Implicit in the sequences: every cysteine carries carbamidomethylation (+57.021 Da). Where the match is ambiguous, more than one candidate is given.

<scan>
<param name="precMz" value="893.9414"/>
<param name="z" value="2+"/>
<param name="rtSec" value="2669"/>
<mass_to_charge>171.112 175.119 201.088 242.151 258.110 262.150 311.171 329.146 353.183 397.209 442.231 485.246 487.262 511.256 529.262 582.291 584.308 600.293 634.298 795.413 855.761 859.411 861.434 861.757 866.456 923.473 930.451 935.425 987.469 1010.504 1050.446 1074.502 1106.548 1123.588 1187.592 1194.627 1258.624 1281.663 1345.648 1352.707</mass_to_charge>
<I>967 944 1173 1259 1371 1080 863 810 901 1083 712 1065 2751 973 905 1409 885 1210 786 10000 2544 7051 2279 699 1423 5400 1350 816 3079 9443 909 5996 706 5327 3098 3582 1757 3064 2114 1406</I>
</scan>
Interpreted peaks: 175.119 -> y1, 487.262 -> y4, 634.298 -> y5, 859.411 -> y8, 930.451 -> y9, 987.469 -> y10, 1074.502 -> y11, 1187.592 -> y12, 1258.624 -> y13, 1345.648 -> y14, 171.112 -> b2, 242.151 -> b3, 442.231 -> b5, 529.262 -> b6, 795.413 -> y8-64, 923.473 -> y10-64, 1010.504 -> y11-64, 1123.588 -> y12-64, 1194.627 -> y13-64, 1281.663 -> y14-64, 353.183 -> b4-18, 511.256 -> b6-18, 582.291 -> b7-18, 258.110 -> internal GAE, 329.146 -> internal GAEA
Leading candidate: LGAEASALSGAPGAM[Oxidation]PTNR
Estimated confidence: 99%
Error: +0.2 ppm
Intensity explained: 81%
Cleavages seen: 12 of 18
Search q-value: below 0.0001
Order not shown by the fragments: L1-G2, E4-A5, P12-A14, P16-N18

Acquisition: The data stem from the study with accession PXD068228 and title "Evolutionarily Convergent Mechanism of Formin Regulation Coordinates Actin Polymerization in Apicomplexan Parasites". Sample: Toxoplasma gondii ME49. Proteins were proteolysed with trypsin. Instrument used: Orbitrap Eclipse.